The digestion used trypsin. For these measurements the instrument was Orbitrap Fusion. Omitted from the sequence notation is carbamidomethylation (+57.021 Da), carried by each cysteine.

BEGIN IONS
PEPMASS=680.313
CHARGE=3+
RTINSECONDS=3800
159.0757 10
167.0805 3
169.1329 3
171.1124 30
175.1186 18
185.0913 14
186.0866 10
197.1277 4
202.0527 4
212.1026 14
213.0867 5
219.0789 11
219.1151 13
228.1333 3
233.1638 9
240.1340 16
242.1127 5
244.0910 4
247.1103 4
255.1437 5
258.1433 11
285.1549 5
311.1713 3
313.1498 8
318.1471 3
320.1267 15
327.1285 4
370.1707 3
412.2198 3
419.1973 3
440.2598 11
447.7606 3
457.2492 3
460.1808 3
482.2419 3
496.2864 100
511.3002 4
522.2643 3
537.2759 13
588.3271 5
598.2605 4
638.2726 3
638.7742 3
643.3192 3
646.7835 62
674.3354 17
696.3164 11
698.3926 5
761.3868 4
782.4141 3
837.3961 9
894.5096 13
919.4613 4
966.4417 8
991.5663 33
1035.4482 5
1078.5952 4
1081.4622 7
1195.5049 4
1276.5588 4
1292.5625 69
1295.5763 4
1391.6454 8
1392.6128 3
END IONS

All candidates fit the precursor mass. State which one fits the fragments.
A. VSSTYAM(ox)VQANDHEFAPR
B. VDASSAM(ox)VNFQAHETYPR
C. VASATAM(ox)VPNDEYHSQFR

Which one? C, VASATAM(ox)VPNDEYHSQFR.

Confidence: almost certain, 99%
Peak identities:
y1 +R: 175.1186
y4 +SQF: 537.2759
y5 +H: 674.3354
y6 +Y: 837.3961
y6 2+: 419.1973
y7 +E: 966.4417
y8 +D: 1081.4622
y9 +N: 1195.5049
y9 2+: 598.2605
y10 +P: 1292.5625
y10 2+: 646.7835
y11 +V: 1391.6454
y11 2+: 696.3164
b2 +VA: 171.1124
b3 +S: 258.1433
y10-NH3 2+: 638.2726
b3-H2O: 240.1340
b4-H2O: 311.1713
b5-H2O: 412.2198
internal AS: 159.0757
internal VP-CO: 169.1329
internal VP: 197.1277
internal PN: 212.1026
internal AM(ox): 219.0789
internal M(ox)V-CO: 219.1151
internal M(ox)V: 247.1103
internal AM(ox)V: 318.1471
internal TAM(ox): 320.1267
internal PND: 327.1285
y10-NH3 2+ M+1: 638.7742
Likely interfering peptide: ANPSPPVGPALGQR [z=2] - b2 186.0866, b4 370.1707, y7 698.3926, y9 894.5096, y10 991.5663, y11 1078.5952